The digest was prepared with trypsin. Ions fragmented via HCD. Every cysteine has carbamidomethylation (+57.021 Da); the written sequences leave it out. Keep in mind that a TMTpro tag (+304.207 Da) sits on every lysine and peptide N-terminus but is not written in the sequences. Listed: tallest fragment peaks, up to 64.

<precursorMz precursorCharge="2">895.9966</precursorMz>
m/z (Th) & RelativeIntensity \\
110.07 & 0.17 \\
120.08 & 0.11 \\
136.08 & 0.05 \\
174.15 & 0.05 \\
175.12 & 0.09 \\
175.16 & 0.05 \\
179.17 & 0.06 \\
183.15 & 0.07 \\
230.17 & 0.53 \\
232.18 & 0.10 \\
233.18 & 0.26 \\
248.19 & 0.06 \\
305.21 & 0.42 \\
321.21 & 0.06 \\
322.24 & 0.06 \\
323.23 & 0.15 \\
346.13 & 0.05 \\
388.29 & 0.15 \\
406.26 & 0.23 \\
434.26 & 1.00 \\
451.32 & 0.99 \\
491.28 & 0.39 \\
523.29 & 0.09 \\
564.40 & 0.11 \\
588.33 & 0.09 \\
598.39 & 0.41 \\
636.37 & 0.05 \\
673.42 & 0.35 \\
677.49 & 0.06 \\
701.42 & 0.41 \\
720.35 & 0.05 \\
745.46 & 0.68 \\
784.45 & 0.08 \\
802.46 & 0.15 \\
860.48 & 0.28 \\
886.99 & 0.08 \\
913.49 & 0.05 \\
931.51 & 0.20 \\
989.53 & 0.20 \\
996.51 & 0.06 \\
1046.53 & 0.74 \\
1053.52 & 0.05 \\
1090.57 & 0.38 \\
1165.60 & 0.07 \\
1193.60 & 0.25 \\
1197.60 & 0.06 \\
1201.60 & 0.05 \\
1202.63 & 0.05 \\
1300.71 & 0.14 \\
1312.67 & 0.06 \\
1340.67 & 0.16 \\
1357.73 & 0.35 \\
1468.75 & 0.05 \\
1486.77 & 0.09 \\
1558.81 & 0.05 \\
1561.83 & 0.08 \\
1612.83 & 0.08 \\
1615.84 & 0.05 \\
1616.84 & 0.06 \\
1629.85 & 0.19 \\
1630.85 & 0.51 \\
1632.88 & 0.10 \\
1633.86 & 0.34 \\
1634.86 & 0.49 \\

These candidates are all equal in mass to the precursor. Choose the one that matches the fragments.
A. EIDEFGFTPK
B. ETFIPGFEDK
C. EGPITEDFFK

C. Matched b and y ions per candidate: 4 for A, 4 for B and 17 for C.

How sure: 0.99
Peaks accounted for:
- Imm-F, 120.08
- whole tag, 305.21
- TED internal, 346.13
- a1, 406.26
- b1, 434.26
- y1, 451.32
- b2, 491.28
- b3, 588.33
- y2, 598.39
- a4, 673.42
- b4, 701.42
- y3, 745.46
- b5-H2O, 784.45
- b5, 802.46
- y4, 860.48
- p-H2O++, 886.99
- b6-H2O, 913.49
- b6, 931.51
- y5, 989.53
- b7, 1046.53
- y6, 1090.57
- a8, 1165.60
- b8, 1193.60
- y8, 1300.71
- a9, 1312.67
- b9, 1340.67
- y9, 1357.73